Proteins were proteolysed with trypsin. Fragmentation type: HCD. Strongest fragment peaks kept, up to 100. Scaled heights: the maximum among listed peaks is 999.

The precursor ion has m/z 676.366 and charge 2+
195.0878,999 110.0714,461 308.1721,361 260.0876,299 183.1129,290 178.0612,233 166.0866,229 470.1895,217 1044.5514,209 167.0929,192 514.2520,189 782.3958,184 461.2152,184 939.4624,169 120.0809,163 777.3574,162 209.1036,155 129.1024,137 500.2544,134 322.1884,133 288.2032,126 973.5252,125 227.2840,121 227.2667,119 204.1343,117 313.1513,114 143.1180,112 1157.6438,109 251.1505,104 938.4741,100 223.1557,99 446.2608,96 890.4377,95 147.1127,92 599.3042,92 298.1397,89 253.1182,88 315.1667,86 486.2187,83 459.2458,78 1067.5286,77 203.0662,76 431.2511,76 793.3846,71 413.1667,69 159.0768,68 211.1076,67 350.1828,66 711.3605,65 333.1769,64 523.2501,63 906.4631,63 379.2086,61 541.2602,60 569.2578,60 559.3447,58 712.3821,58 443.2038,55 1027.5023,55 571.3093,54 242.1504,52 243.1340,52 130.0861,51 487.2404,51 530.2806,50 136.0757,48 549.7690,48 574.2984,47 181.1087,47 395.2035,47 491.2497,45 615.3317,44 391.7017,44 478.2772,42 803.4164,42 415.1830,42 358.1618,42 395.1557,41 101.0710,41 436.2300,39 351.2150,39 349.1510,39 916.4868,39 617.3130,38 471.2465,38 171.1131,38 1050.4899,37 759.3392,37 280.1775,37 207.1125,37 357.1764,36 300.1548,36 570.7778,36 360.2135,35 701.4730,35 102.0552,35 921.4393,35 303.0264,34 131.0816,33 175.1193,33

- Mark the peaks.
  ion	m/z
y1	147.1127
y2	204.1343
y3	333.1769
y4	446.2608
y5	559.3447
y7	803.4164
y9	973.5252
y10	1044.5514
y11	1157.6438
b2	195.0878
b3	308.1721
b4	379.2086
b5	436.2300
b8	793.3846
b9	906.4631
y1-H2O	129.1024
y1-NH3	130.0861
y3-H2O	315.1667
a2	167.0929
a3	280.1775
a4	351.2150
internal IAG	242.1504
internal LEG	300.1548
internal HIA	322.1884
internal AGID	357.1764
internal IDE	358.1618
internal GIDE	415.1830
internal IDEI	471.2465
immonium E	102.0552
immonium H	110.0714

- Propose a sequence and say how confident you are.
  1) GHIAGIDEILEGK | secure

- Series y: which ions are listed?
  y1, y2, y3, y4, y5, y7, y9, y10 and y11.

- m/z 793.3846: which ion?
  The peak at m/z 793.3846 comes from b8, that is, the first 8 residues (GHIAGIDE), charge 1+.